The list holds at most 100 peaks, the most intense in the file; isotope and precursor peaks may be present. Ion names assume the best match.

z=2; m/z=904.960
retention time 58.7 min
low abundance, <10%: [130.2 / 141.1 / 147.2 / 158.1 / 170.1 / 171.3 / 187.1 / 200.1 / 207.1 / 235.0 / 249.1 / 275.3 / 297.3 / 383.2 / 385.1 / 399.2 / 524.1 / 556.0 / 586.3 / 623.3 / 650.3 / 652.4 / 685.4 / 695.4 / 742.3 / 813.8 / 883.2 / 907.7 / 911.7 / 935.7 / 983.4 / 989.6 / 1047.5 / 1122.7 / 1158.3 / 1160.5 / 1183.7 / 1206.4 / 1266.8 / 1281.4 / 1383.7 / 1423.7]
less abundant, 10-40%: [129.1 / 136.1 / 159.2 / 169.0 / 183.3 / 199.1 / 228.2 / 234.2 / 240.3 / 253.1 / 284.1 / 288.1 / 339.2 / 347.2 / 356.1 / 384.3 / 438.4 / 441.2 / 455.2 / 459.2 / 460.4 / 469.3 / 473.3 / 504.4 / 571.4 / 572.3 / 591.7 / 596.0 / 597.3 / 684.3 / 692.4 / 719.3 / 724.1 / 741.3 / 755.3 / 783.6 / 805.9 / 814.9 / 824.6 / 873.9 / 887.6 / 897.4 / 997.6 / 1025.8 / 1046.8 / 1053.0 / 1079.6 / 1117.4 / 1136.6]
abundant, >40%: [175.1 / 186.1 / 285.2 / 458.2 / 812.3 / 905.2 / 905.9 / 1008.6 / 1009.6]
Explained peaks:
175.1 → y(1)+
458.2 → y(4)+
571.4 → y(5)+
684.3 → y(6)+
755.3 → y(7)+
812.3 → y(8)+
911.7 → y(9)+
1008.6 → y(10)+
1079.6 → y(11)+
1136.6 → y(12)+
1423.7 → y(15)+
997.6 → b(11)+
158.1 → y(1)-NH3+
441.2 → y(4)-NH3+
169.0 → b(2)-H2O+
240.3 → b(3)-H2O+
159.2 → a(2)+
459.2 → y(4)+ isotope
685.4 → y(6)+ isotope
Possible sequences:
1. VSAQGDDGAPVGAIIPADR 0.99
Bonds covered: 11 of 18; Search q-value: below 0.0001; Source protein: Acyl-CoA dehydrogenase (MSMEI_3175, I7FLM8); Organism: Mycolicibacterium smegmatis

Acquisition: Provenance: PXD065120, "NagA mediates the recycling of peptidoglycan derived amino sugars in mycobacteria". Organism: Mycolicibacterium smegmatis. Experimental condition: material: whole cells; medium: Middlebrook 7H9; time: mid-exponential phase (OD600 0.8); genotype: nagA deletion mutant. Peptides were produced with trypsin as the protease. MS used: Orbitrap Fusion. Fragment masses are of low resolution, good to about 0.5 m/z.